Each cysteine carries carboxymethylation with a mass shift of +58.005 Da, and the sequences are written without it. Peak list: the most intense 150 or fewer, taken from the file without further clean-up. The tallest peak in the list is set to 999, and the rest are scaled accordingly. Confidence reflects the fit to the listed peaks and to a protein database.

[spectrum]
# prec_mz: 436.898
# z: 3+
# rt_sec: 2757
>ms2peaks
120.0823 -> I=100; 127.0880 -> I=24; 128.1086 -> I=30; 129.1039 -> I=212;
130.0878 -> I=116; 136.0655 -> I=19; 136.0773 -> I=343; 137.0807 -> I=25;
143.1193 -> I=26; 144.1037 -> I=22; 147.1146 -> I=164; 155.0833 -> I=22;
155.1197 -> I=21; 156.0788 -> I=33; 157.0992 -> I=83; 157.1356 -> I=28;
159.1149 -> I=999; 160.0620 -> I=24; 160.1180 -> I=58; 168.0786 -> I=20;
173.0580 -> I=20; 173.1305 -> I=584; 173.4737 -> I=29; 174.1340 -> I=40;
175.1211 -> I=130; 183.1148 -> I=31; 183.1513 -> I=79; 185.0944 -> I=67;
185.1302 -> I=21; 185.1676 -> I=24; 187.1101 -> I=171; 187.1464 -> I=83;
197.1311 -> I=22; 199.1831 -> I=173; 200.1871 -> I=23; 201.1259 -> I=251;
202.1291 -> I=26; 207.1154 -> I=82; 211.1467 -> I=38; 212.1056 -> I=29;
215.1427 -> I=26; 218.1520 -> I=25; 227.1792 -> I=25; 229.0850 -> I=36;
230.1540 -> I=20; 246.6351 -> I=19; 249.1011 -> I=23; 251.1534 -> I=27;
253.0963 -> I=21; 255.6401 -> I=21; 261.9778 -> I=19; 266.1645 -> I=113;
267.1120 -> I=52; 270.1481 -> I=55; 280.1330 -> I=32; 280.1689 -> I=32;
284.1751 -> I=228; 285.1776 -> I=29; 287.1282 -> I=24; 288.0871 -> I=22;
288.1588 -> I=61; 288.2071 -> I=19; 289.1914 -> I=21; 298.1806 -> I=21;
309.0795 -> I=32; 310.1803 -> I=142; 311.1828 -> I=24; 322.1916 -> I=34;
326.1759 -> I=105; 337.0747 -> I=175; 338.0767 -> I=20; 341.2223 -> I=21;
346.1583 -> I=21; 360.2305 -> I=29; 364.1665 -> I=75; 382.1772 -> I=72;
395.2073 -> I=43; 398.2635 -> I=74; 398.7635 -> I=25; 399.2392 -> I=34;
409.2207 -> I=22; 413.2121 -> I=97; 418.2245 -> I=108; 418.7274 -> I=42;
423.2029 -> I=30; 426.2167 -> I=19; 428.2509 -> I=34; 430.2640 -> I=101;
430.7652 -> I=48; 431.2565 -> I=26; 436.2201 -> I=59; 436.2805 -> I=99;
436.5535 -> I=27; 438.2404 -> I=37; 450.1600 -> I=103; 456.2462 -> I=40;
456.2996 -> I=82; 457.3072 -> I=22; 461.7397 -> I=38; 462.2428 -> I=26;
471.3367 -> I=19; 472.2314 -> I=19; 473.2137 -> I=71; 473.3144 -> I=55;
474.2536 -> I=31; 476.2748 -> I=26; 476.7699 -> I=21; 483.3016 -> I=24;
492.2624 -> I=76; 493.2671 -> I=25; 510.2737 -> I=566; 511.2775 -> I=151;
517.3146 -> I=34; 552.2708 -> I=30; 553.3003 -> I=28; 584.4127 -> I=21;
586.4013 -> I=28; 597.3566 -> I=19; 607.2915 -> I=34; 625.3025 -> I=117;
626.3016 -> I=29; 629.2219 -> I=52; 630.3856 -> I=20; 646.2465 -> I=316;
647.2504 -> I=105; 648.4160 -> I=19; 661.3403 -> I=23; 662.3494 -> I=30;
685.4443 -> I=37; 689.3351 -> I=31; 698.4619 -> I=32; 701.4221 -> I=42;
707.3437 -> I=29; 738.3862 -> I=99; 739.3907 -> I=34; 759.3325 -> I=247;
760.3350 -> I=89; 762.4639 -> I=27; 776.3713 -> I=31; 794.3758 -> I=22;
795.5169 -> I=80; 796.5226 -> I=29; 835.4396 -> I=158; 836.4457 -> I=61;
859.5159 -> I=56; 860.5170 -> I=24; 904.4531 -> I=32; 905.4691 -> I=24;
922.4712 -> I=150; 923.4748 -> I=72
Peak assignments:
y1 +K 147.1146
y2 +H 284.1751
y3^2 +E 207.1154
y4 +P 510.2737
y4^2 255.6401
y5 +D 625.3025
y6 +L 738.3862
y7 +P 835.4396
y7^2 418.2245
y8 +S 922.4712
y8^2 461.7397
b2 +SV 187.1101
b3 +T 288.1588
y1-H2O 129.1039
y1-NH3 130.0878
y2-H2O 266.1645
y3-H2O 395.2073
y4-H2O 492.2624
y4-H2O^2 246.6351
y5-H2O 607.2915
y7-H2O^2 409.2207
b3-H2O 270.1481
b5-H2O 456.2462
b6-H2O 553.3003
a2 159.1149
internal-SPL-H2O 280.1689
internal-SPL 298.1806
internal-PLD 326.1759
internal-PEH 364.1665
internal-PLDPE 552.2708
internal-PLDPEH 689.3351
a2 M+1 160.1180
y2 M+1 285.1776
y7^2 M+1 418.7274
y8^2 M+1 462.2428
y4-H2O M+1 493.2671
y4 M+1 511.2775
y5 M+1 626.3016
y6 M+1 739.3907
y7 M+1 836.4457
y8 M+1 923.4748
Candidate peptides:
- SVTVSPLDPEHK, 99%
Modifications: none | Matched intensity: 43% | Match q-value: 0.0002 | Order taken from the database: S1-V2

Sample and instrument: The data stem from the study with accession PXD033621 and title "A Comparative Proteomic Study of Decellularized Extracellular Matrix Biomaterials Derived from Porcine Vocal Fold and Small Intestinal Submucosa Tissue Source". Species of origin: Sus scrofa. Sample details: material: small intestinal submucosa; treatment: decellularized (commercial). Peptides were produced with trypsin as the protease. What were the spectra measured on? Orbitrap Fusion.